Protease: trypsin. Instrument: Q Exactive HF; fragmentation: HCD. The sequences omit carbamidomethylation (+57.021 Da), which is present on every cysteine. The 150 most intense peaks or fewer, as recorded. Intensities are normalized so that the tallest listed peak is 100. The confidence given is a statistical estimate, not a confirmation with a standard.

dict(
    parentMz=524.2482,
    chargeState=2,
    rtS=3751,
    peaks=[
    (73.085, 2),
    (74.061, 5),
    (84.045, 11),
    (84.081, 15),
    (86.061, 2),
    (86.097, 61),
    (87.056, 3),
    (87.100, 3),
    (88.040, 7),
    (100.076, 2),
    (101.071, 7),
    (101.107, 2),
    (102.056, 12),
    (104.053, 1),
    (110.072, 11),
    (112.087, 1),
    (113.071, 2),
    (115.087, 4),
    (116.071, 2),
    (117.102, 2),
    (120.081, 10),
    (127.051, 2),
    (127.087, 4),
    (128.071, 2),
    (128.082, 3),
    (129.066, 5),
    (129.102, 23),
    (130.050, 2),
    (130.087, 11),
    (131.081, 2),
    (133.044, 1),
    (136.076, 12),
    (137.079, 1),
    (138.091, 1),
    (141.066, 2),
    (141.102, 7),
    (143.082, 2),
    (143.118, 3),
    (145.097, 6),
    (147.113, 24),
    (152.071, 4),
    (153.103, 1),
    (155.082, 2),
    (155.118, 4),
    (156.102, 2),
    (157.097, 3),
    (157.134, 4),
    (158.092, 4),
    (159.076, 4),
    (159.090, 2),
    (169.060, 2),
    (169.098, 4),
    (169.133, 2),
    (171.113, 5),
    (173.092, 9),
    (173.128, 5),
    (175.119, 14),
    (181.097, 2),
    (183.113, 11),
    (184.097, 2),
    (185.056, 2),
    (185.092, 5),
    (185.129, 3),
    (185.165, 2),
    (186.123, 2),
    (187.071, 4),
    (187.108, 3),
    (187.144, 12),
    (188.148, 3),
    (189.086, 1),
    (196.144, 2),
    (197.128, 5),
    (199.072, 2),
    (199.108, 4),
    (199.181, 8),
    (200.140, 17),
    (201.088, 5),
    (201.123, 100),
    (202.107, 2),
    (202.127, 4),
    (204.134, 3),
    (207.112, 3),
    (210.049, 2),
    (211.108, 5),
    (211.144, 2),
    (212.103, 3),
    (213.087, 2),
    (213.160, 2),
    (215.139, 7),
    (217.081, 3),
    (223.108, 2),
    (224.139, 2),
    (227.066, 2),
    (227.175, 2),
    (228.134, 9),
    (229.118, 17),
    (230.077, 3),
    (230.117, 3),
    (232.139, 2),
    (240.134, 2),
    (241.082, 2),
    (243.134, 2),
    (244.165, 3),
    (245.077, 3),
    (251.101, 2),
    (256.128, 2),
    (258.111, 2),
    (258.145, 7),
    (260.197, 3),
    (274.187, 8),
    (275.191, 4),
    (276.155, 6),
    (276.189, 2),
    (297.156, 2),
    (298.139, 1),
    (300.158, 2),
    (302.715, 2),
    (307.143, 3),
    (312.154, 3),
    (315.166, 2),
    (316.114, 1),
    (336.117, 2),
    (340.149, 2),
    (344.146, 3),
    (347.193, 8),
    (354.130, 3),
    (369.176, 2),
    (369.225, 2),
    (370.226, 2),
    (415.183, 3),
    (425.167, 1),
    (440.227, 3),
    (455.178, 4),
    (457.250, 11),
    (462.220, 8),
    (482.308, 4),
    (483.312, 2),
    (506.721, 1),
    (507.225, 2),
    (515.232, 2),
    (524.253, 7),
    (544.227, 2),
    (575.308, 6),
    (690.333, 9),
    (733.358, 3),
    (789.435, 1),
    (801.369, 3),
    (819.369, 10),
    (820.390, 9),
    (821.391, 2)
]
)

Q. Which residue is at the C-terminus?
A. It is lysine (K).

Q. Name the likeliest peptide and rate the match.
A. DLEDLDAEK - firm

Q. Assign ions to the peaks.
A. immonium E-18 = 84.045 | immonium K-17 = 84.081 | immonium L/I = 86.097 | immonium L/I isotope = 87.100 | a1 = 88.040 | immonium K = 101.107 | immonium E = 102.056 | y1-18 = 129.102 | y1-17 = 130.087 | y1 = 147.113 | internal-DA-28 = 159.076 | internal-AE-28 = 173.092 | internal-DA = 187.071 | internal-AE = 201.088 | a2 = 201.123 | a2 isotope = 202.127 | b2-18 = 211.108 | internal-LE-28 = 215.139 | internal-ED-28 = 217.081 | internal-ED-18 = 227.066 | b2 = 229.118 | internal-LE = 243.134 | internal-ED = 245.077 | y2-18 = 258.145 | y2 = 276.155 | internal-LDA = 300.158 | internal-DAE = 316.114 | b3-18 = 340.149 | internal-DLD = 344.146 | y3 = 347.193 | internal-DLDA = 415.183 | b4-18 = 455.178 | y4 = 462.220 | parent-18^2 = 515.232 | y5 = 575.308 | y6 = 690.333 | y7-18 = 801.369 | y7 = 819.369

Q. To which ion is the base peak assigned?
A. m/z 201.123 corresponds to a2, i.e. the first 2 residues (DL), charge 1+, minus CO.